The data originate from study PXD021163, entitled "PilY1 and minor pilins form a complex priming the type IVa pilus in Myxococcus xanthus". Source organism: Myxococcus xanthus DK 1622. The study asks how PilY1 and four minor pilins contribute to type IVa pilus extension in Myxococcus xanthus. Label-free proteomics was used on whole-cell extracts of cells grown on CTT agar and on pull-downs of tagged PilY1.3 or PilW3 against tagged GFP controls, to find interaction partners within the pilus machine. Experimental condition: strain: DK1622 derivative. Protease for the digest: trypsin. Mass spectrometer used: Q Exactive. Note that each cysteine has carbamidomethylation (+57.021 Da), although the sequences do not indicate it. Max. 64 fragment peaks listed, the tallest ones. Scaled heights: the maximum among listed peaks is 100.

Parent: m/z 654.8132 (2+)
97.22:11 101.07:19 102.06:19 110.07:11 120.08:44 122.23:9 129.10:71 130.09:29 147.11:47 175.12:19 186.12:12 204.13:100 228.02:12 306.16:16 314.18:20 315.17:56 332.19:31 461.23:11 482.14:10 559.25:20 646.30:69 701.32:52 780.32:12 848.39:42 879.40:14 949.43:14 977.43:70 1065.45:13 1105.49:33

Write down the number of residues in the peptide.
Length: 12 residues.

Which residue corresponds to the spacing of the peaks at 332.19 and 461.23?
The gap amounts to 129.04; the matching residue is glutamate (E) at residue mass 129.04.

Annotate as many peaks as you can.
y(1) +K (147.11), y(2) +G (204.13), y(3) +Q (332.19), y(4) +E (461.23), b(5) (559.25), b(7) +AA (701.32), b(8) +F (848.39), b(9) +E (977.43), b(10) +Q (1105.49), y(1)-H2O (129.10), y(1)-NH3 (130.09), y(2)-H2O (186.12), y(3)-H2O (314.18), y(3)-NH3 (315.17), a(9) (949.43), precursor-NH3++ (646.30), imm(Q) (101.07), imm(E) (102.06), imm(F) (120.08)

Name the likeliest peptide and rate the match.
RETGDAAFEQGK (confidence 0.99)

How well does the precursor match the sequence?
+1.0 ppm, based on a calculated m/z of 654.8126.